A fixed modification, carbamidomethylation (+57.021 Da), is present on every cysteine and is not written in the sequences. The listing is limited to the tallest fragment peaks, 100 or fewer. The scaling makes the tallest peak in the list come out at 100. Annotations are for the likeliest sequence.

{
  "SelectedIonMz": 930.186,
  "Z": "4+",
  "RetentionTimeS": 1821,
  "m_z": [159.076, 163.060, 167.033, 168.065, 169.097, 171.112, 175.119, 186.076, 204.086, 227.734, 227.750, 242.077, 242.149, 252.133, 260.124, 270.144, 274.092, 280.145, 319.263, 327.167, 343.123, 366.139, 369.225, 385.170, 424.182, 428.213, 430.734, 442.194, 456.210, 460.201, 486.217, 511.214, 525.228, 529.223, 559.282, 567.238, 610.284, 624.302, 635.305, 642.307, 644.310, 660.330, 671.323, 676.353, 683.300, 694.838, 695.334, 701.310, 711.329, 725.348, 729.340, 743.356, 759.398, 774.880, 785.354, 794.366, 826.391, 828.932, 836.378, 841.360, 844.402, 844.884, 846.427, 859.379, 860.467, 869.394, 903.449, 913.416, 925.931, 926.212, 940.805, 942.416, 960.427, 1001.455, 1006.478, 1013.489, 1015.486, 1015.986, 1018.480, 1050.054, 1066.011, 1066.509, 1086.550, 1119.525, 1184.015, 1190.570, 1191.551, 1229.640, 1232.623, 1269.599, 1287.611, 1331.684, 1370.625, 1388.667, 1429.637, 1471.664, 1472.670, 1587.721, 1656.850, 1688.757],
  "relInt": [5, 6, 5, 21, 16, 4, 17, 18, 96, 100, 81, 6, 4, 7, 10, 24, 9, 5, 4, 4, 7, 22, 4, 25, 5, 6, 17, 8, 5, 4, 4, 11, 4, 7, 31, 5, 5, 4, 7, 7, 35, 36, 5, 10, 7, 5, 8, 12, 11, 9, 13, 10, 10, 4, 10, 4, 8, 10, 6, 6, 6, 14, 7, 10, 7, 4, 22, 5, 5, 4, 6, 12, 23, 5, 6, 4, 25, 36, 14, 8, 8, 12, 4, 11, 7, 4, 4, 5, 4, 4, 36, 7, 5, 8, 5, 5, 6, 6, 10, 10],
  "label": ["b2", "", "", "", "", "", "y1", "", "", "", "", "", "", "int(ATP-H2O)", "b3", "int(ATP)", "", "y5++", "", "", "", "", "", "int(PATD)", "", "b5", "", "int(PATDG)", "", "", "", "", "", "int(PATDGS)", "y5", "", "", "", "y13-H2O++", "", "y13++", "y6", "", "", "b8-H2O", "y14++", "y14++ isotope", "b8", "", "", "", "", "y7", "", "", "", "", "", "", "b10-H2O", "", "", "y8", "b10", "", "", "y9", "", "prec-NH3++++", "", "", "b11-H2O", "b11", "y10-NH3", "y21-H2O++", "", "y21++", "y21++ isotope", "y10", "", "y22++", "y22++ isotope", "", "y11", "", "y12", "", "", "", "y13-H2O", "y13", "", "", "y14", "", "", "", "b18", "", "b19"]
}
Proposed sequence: SATPATDGSATPATDGSVTPATDGSITPATDGSVTPATDR (prob. 90%)
PTMs: none
Theoretical neutral mass: 3716.7137 Da
Share of listed intensity explained: 43%
Cleavages seen: 19 of 39
Precursor neutral mass: 3716.715 Da

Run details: Enzyme used for proteolysis: trypsin. Fragmentation technique: HCD.